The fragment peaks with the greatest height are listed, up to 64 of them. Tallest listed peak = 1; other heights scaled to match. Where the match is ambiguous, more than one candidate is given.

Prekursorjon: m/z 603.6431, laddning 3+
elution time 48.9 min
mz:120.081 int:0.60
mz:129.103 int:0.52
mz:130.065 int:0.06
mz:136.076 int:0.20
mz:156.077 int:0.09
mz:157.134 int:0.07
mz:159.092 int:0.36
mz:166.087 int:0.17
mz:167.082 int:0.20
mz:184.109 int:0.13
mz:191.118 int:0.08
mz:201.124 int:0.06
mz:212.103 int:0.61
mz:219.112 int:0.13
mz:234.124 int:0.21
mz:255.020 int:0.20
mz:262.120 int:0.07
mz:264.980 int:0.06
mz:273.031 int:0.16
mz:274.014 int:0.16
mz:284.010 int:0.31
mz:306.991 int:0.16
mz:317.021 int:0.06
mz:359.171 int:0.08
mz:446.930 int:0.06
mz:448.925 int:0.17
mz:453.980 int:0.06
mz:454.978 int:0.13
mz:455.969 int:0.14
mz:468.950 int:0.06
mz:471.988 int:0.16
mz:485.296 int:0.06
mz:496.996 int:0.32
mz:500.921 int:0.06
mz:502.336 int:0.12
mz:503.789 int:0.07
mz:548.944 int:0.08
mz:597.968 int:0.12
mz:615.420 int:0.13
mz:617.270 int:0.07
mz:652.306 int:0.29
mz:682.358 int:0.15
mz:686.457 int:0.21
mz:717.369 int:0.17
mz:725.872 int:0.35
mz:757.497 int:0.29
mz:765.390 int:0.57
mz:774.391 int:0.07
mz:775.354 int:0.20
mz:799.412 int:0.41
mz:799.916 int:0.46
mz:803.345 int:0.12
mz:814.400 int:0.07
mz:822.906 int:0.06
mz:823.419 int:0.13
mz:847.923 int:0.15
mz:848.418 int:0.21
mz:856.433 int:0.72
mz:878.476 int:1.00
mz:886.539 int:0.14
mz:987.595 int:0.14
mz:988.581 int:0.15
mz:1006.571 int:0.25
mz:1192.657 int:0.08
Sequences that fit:
  PNFSGNWKIIRSENF (prob. 99%)
Theoretical neutral mass: 1807.9006 Da
Intensity explained: 57%
From protein: Cellular retinoic acid-binding protein 2 (CRABP2, P29373)
Residues: 2-16
Order taken from the database: G5-N6, R11-N14
Annotated peaks: {"imm(F)": 120.081, "imm(W)": 159.092, "y1": 166.087, "a2": 184.109, "b2": 212.103, "y2-H2O": 262.120, "b3": 359.171, "y8^2+": 503.789, "prec-NH3^3+": 597.968, "b6": 617.270, "y5": 652.306, "y11^2+": 682.358, "y12-NH3^2+": 717.369, "y12^2+": 725.872, "y6": 765.390, "a7": 775.354, "y13^2+": 799.412, "y13^2+ iso1": 799.916, "b7": 803.345, "y14-NH3^2+": 847.923, "y14-NH3^2+ iso1": 848.418, "y14^2+": 856.433, "y7": 878.476, "y8": 1006.571, "y9": 1192.657}

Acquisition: The sample was sourced from Homo sapiens. The peptide ions were fragmented by HCD.